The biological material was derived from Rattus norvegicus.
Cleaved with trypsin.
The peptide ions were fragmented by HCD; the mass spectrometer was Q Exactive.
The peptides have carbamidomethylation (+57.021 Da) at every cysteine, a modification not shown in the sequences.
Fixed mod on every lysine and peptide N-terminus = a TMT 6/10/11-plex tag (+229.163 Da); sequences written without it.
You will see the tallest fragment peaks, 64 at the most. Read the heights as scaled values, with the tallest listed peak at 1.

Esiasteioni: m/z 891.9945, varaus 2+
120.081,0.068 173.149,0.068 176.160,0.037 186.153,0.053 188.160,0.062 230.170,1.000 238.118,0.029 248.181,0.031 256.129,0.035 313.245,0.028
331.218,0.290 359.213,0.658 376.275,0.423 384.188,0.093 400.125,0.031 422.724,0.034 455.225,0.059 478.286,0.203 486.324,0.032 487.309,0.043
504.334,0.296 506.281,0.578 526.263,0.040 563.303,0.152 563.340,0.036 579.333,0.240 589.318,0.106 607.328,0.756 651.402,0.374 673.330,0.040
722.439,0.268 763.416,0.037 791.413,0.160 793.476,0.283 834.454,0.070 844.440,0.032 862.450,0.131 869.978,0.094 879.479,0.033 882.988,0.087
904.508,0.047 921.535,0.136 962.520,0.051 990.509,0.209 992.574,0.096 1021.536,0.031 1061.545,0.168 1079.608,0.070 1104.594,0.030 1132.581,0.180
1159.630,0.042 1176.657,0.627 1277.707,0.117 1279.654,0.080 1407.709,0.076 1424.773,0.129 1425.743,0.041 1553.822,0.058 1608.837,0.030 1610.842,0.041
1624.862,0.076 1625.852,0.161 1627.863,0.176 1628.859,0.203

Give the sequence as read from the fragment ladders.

Converting the precursor at m/z 891.9945 (2+) to neutral mass gives 1781.974 Da.

y series, C-terminal end first, starting from the mass of water plus a proton (19.018):
y1 376.275: +357.257 = K(+229.16)
y2 504.334: +128.059 = Q
y3 651.402: +147.068 = F
y4 722.439: +71.037 = A
y5 793.476: +71.037 = A
y6 921.535: +128.059 = Q
y7 992.574: +71.039 = A
y8 1079.608: +87.034 = S
y9 1176.657: +97.049 = P
y10 1277.707: +101.050 = T
y11 1424.773: +147.066 = F
Last y ion to MH+: 358.21 = E with the terminal +229.16

Here is the b series, read from the N-terminus and starting from a proton (1.007):
b1 359.213: +358.206 = E with the terminal +229.16
b2 506.281: +147.068 = F
b3 607.328: +101.047 = T
b5 791.413: +184.085 = a gap (could be P + S, in either order)
b6 862.450: +71.037 = A
b7 990.509: +128.059 = Q
b8 1061.545: +71.036 = A
b9 1132.581: +71.036 = A
b10 1279.654: +147.073 = F
b11 1407.709: +128.055 = Q
(MH+ - H2O) less the final b ion: 357.26 = K(+229.16)

So the match is EFTPSAQAAFQK, and its mass works out to 1781.972 Da.

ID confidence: confident, 99%
Ion assignments: 376.275: y1, 504.334: y2, 651.402: y3, 722.439: y4, 793.476: y5, 921.535: y6, 992.574: y7, 1079.608: y8, 1176.657: y9, 1277.707: y10, 1424.773: y11, 359.213: b1, 506.281: b2, 607.328: b3, 791.413: b5, 862.450: b6, 990.509: b7, 1061.545: b8, 1132.581: b9, 1279.654: b10, 1407.709: b11, 486.324: y2-H2O, 487.309: y2-NH3, 904.508: y6-NH3, 1159.630: y9-NH3, 589.318: b3-H2O, 844.440: b6-H2O, 331.218: a1, 478.286: a2, 579.333: a3, 763.416: a5, 834.454: a6, 962.520: a7, 1104.594: a9, 882.988: prec-H2O++, 238.118: int PSA-H2O, 256.129: int PSA, 384.188: int PSAQ, 455.225: int PSAQA, 526.263: int PSAQAA, 120.081: immonium F, 230.170: cleaved tag